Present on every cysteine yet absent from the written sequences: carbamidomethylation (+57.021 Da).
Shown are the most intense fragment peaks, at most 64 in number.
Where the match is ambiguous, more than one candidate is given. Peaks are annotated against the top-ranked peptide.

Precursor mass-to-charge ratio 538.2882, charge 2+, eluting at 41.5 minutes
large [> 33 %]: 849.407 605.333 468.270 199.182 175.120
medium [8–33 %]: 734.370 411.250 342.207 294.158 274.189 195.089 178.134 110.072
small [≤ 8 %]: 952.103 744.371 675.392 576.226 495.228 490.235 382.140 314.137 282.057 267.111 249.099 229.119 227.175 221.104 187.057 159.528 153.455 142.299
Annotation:
175.12 → y(1)
274.19 → y(2)
411.25 → y(3)
468.27 → y(4)
605.33 → y(5)
734.37 → y(6)
849.41 → y(7)
227.18 → b(2)
342.21 → b(3)
199.18 → a(2)
195.09 → int HG
229.12 → int LD
249.10 → int EH-H2O
267.11 → int EH
294.16 → int GHV
382.14 → int DEH
110.07 → Imm-H
Matches:
1) LLDEHGHVR (0.99)
Explained intensity: 89% | Bonds covered: 7 of 8 | Protein match: Beta-adrenergic receptor kinase 1 (GRK2, P25098) | Position in protein: 324-332 | Protein's organism: Homo sapiens | Precursor neutral mass: 1074.562 Da | Stretches of unproven order: none

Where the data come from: organism=Homo sapiens. Fragmentation was done with HCD.